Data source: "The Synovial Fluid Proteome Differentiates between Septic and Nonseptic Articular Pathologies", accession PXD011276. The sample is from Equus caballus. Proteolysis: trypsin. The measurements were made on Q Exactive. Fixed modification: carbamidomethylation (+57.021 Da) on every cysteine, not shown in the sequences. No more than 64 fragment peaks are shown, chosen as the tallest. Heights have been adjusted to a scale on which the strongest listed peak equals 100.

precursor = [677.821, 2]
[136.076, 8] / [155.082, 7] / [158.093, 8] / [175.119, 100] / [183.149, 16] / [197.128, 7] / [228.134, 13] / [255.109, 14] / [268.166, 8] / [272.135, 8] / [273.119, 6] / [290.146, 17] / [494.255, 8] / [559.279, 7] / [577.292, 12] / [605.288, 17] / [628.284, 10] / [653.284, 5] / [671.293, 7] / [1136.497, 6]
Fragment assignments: nothing assigned
Best match: not identified
Observed mass: 1353.627 Da